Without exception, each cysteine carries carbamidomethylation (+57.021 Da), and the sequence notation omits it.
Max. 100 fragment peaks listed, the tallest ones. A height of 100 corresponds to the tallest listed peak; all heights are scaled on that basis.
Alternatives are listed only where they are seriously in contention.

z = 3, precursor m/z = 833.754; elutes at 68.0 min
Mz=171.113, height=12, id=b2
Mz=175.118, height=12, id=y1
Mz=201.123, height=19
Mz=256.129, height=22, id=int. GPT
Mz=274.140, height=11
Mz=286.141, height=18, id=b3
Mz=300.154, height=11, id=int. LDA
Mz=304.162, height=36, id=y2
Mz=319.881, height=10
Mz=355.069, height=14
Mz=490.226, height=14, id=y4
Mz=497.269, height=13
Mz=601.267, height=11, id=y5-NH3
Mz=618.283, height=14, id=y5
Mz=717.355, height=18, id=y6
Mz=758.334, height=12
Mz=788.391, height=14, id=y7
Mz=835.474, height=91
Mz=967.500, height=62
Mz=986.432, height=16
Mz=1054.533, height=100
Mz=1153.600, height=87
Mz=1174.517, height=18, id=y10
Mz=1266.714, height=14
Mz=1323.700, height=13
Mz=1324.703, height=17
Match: GLDALLSGPTVTSLEEQAVQADER
Posterior probability: 90%
Modified residues: none | Elemental formula: C105H175N29O41 | Monoisotopic mass: 2498.2500 Da | Cleavages seen: 9 of 23 | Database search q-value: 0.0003 | Neutral mass: 2498.240 Da | Order taken from the database: G1-L2, A4-L14, E15-Q17, A21-D22
Looks chimeric with: SSVAGIVSPAYSNFIR (2+), giving b3 (274.14), y8 (967.50), y9 (1054.53), y10 (1153.60), y12 (1323.70)

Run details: Proteolysis was carried out with trypsin. The instrument was Q Exactive Plus, and the fragmentation method was HCD.